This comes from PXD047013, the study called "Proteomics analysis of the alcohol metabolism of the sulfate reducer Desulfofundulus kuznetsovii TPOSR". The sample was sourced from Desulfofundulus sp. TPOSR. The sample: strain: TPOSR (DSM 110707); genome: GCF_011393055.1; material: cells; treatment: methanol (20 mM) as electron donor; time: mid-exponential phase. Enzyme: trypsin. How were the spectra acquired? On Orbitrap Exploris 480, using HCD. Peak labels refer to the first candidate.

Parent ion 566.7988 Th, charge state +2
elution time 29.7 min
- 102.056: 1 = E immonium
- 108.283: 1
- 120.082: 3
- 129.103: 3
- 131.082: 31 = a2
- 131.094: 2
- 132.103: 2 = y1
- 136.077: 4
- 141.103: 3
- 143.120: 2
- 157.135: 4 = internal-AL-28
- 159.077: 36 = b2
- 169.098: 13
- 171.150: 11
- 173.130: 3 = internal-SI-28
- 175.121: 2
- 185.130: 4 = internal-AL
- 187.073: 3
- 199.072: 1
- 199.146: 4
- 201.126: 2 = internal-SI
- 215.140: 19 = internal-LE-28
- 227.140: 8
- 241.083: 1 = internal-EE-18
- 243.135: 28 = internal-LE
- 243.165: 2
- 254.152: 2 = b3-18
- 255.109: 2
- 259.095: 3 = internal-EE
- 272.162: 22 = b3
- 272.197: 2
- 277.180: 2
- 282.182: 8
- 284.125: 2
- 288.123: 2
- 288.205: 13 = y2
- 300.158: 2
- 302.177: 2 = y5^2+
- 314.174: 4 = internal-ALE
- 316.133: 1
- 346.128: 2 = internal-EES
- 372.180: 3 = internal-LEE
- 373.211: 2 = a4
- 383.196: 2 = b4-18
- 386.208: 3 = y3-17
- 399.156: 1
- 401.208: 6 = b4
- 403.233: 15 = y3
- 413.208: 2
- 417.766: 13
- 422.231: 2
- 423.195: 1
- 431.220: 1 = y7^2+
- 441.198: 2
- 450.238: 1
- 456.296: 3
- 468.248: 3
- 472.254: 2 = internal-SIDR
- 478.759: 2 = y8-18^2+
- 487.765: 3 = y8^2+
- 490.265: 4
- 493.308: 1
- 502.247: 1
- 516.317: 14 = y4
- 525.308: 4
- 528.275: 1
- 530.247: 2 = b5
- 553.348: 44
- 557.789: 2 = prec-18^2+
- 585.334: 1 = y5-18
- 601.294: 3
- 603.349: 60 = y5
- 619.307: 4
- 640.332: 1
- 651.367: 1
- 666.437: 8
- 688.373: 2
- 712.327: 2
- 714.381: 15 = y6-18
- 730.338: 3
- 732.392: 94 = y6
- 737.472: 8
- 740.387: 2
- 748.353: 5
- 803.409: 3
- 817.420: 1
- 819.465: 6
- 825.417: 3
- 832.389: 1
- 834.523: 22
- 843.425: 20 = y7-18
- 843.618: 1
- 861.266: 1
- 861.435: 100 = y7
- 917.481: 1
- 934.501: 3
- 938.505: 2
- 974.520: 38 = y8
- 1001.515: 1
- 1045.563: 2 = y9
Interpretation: SALEESIDRL (0.99)
Modifications: none | Molecular formula: C47H81N13O19 | Theoretical neutral mass: 1131.5772 Da | Explained intensity: 69% | Bonds covered: 9 of 9 | From protein: NAD(P)-dependent iron-only hydrogenase diaphorase component flavoprotein (SAMN02745219_01251, A0A1M6EML6) | Protein positions: 26-35 | Peptide ends: one end was not made by the enzyme | Order taken from the database: none